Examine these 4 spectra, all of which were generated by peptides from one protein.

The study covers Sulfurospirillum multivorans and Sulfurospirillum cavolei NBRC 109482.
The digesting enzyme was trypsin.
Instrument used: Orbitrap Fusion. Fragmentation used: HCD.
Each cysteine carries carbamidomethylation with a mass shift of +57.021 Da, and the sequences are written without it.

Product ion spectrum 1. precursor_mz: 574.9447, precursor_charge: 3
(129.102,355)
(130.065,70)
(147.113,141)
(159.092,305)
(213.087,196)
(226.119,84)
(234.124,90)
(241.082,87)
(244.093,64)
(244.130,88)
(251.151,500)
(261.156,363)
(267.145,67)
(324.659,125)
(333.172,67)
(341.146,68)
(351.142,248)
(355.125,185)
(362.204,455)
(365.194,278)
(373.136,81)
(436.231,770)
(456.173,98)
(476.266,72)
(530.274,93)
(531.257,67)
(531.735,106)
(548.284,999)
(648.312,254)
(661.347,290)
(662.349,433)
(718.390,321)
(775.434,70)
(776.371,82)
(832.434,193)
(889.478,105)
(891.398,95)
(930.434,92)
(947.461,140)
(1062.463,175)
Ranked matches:
1. LHNAPDQDNGIWTNK - 0.99
Fragment matches:
| m/z | ion |
|---|---|
| 147.113 | y1 |
| 261.156 | y2 |
| 362.204 | y3 |
| 548.284 | y4 |
| 718.390 | y6 |
| 832.434 | y7 |
| 947.461 | y8 |
| 251.151 | b2 |
| 365.194 | b3 |
| 436.231 | b4 |
| 267.145 | b5++ |
| 648.312 | b6 |
| 324.659 | b6++ |
| 776.371 | b7 |
| 891.398 | b8 |
| 1062.463 | b10 |
| 531.735 | b10++ |
| 129.102 | y1-H2O |
| 244.130 | y2-NH3 |
| 530.274 | y4-H2O |
| 531.257 | y4-NH3 |
| 930.434 | y8-NH3 |
| 213.087 | int. PD |
| 244.093 | int. DQ |
| 341.146 | int. PDQ |
| 456.173 | int. PDQD |
| 159.092 | imm W |

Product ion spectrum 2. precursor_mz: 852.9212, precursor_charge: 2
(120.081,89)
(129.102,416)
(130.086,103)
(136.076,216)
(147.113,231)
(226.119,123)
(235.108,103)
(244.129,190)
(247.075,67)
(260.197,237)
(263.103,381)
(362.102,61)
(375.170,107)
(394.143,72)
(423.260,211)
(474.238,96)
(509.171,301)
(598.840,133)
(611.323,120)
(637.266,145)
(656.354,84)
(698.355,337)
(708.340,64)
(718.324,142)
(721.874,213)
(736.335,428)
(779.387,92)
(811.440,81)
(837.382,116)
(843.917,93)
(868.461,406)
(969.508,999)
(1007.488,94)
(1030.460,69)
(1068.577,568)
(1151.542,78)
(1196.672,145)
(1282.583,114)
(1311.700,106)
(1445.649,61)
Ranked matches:
1. FDMDKVTGISGMYLK - 0.99
Fragment matches:
| m/z | ion |
|---|---|
| 147.113 | y1 |
| 260.197 | y2 |
| 423.260 | y3 |
| 611.323 | y5 |
| 698.355 | y6 |
| 811.440 | y7 |
| 868.461 | y8 |
| 969.508 | y9 |
| 1068.577 | y10 |
| 1196.672 | y11 |
| 598.840 | y11++ |
| 1311.700 | y12 |
| 656.354 | y12++ |
| 721.874 | y13++ |
| 779.387 | y14++ |
| 263.103 | b2 |
| 394.143 | b3 |
| 509.171 | b4 |
| 637.266 | b5 |
| 736.335 | b6 |
| 837.382 | b7 |
| 1007.488 | b9 |
| 1151.542 | b11 |
| 1282.583 | b12 |
| 1445.649 | b13 |
| 129.102 | y1-H2O |
| 130.086 | y1-NH3 |
| 718.324 | b6-H2O |
| 235.108 | a2 |
| 708.340 | a6 |
| 843.917 | parent-H2O++ |
| 244.129 | int. DK |
| 247.075 | int. DM |
| 362.102 | int. DMD |
| 375.170 | int. MDK |
| 474.238 | int. MDKV |
| 120.081 | imm F |
| 136.076 | imm Y |

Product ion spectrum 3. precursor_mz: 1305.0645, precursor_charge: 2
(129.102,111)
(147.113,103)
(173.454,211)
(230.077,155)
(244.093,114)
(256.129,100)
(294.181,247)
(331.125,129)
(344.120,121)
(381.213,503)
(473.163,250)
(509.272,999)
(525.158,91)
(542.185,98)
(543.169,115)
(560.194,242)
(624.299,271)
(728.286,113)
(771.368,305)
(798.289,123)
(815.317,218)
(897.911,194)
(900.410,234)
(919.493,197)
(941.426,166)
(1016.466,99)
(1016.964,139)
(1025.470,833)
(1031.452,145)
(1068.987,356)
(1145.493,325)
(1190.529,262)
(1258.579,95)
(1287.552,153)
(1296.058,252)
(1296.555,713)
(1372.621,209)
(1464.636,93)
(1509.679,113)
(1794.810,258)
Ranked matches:
1. NDNESPASPTSHNINMEFDGASFK - 0.99
Fragment matches:
| m/z | ion |
|---|---|
| 147.113 | y1 |
| 294.181 | y2 |
| 381.213 | y3 |
| 509.272 | y5 |
| 624.299 | y6 |
| 771.368 | y7 |
| 900.410 | y8 |
| 1031.452 | y9 |
| 1145.493 | y10 |
| 1258.579 | y11 |
| 1372.621 | y12 |
| 1509.679 | y13 |
| 1794.810 | y16 |
| 897.911 | y16++ |
| 941.426 | y17++ |
| 1025.470 | y19++ |
| 1068.987 | y20++ |
| 1190.529 | y22++ |
| 230.077 | b2 |
| 344.120 | b3 |
| 473.163 | b4 |
| 560.194 | b5 |
| 728.286 | b7 |
| 815.317 | b8 |
| 1464.636 | b14 |
| 129.102 | y1-H2O |
| 1016.466 | y19-H2O++ |
| 1016.964 | y19-NH3++ |
| 542.185 | b5-H2O |
| 543.169 | b5-NH3 |
| 798.289 | b8-NH3 |
| 1296.058 | parent-H2O++ |
| 1296.555 | parent-NH3++ |
| 244.093 | int. NE |
| 256.129 | int. SPA |
| 331.125 | int. NES |

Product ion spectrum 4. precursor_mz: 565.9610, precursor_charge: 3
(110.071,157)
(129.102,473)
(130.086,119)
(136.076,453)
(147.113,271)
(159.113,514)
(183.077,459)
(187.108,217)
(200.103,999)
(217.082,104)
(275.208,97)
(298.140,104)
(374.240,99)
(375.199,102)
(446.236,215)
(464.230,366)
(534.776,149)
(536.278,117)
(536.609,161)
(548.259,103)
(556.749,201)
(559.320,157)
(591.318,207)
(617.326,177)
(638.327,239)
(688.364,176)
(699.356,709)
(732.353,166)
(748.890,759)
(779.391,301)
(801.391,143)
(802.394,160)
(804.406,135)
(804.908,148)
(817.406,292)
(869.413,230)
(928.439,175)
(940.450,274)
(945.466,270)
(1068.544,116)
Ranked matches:
1. AQVSEIKAHDAGDNIK - 0.99
Fragment matches:
| m/z | ion |
|---|---|
| 147.113 | y1 |
| 374.240 | y3 |
| 617.326 | y6 |
| 732.353 | y7 |
| 869.413 | y8 |
| 940.450 | y9 |
| 1068.544 | y10 |
| 534.776 | y10++ |
| 591.318 | y11++ |
| 699.356 | y13++ |
| 748.890 | y14++ |
| 200.103 | b2 |
| 129.102 | y1-H2O |
| 130.086 | y1-NH3 |
| 804.406 | y15-NH3++ |
| 183.077 | b2-NH3 |
| 217.082 | int. SE |
| 110.071 | imm H |
| 804.908 | y15-NH3++ M+1 |
Probably co-isolated: SVQEELANNK (2+, m/z 566.29): b2 187.108, y3 375.199, y4 446.236, y5 559.320, y6 688.364, y7 817.406, y8 945.466

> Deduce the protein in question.
DUF3373 domain-containing protein (SMUL_3260, A0AA86ARK4, Sulfurospirillum multivorans).

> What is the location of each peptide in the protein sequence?
AQVSEIKAHDAGDNIK (52-67), LHNAPDQDNGIWTNK (83-97), NDNESPASPTSHNINMEFDGASFK (187-210), FDMDKVTGISGMYLK (211-225).

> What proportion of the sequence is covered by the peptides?
Of 493 residues, they cover 70 (14%).